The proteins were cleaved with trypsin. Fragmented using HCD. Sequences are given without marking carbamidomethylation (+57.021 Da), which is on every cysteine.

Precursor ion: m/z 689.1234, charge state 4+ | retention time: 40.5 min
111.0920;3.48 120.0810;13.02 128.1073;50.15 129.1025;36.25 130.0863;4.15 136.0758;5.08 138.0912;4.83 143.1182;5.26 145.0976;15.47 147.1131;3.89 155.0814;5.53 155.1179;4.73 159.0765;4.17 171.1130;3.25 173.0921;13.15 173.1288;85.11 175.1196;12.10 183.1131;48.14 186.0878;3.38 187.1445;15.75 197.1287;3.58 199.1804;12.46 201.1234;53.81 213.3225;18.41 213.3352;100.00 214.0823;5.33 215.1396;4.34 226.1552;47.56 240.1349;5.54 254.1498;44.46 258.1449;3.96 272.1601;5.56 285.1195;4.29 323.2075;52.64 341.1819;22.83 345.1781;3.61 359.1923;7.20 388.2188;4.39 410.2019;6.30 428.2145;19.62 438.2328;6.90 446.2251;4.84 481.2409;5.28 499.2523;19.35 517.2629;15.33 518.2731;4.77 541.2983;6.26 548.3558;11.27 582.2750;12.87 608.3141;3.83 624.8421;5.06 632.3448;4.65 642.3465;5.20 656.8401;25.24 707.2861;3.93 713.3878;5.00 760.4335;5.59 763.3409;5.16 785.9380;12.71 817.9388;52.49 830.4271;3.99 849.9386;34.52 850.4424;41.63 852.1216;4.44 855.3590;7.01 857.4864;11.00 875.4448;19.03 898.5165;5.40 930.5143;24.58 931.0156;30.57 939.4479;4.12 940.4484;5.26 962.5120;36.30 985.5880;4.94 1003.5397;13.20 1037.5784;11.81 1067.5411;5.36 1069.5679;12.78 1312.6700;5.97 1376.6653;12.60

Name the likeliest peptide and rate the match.
VTASSGITIPKPPKPPDKPLM(ox)PYM(ox)R - near certain

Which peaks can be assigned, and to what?
136.08 = imm. Y, 173.13 = a2, 175.12 = y1, 183.11 = b2-H2O, 201.12 = b2, 240.13 = internal SGI-H2O, 254.15 = b3-H2O, 258.14 = internal SGI, 272.16 = b3, 323.21 = internal PKP, 341.18 = b4-H2O, 345.18 = internal SSGI, 359.19 = b4, 428.21 = b5-H2O, 438.23 = internal KPPD, 446.23 = b5, 518.27 = y4-CH4SO, 548.36 = internal PKPPK, 582.28 = y4, 713.39 = y18^3, 817.94 = y14-CH4SO^2, 849.94 = y14^2, 850.44 = y14^2+i, 875.44 = y7-CH4SO, 930.51 = y16-CH4SO^2, 931.02 = y16-CH4SO^2+i, 939.45 = y7, 962.51 = y16^2, 1003.54 = y8-CH4SO, 1037.58 = y18-CH4SO^2, 1067.54 = y8, 1069.57 = y18^2, 1312.67 = y11-CH4SO, 1376.67 = y11

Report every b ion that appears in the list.
b2, b3, b4 and b5.

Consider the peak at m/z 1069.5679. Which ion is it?
The ion y18^2 gives the peak at m/z 1069.5679; it corresponds to the last 18 residues (TIPKPPKPPDKPLMPYMR), charge 2+.

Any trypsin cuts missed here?
It has none.

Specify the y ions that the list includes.
y1, y4, y7, y8, y11, y14, y16 and y18.